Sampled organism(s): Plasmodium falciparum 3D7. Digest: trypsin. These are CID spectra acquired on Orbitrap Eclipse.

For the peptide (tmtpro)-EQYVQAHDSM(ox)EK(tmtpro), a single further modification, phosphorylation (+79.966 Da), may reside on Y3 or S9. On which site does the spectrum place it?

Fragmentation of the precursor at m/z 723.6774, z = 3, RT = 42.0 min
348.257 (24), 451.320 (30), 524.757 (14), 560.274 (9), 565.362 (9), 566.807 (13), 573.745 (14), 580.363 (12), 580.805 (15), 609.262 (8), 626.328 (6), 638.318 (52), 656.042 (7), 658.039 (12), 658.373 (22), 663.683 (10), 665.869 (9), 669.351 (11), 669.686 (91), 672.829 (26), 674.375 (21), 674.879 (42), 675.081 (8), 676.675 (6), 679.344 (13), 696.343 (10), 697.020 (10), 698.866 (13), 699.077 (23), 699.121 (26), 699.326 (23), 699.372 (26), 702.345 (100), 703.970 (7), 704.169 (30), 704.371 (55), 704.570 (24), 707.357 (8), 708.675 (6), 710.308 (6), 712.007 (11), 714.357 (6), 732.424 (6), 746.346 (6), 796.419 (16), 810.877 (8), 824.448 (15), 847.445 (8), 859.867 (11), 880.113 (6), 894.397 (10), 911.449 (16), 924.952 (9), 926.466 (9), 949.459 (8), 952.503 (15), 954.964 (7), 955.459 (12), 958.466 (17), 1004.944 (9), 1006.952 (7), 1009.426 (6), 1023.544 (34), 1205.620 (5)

S9 is the modified position, so the peptide reads (tmtpro)-EQYVQAHDS(ph)M(ox)EK(tmtpro). Modification at S9 explains b_8 2+ at 638.318, b_5 at 952.503 and b_6 at 1023.544; modification at Y3 does not.

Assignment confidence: high
Fragment assignments: y_1 451.320 | y_2 580.363 | y_4 894.397 | y_5 1009.426 | y_6 2+ 573.745 | y_7 2+ 609.262 | b_4 824.448 | b_5 952.503 | b_6 1023.544 | b_7 2+ 580.805 | b_8 2+ 638.318 | y_4-H3PO4 796.419 | y_5-H3PO4 911.449 | y_6-H3PO4 2+ 524.757 | y_7-H3PO4 2+ 560.274 | b_9-H3PO4 2+ 672.829 | b_10-H3PO4 2+ 746.346 | parent-CH4SO 3+ 702.345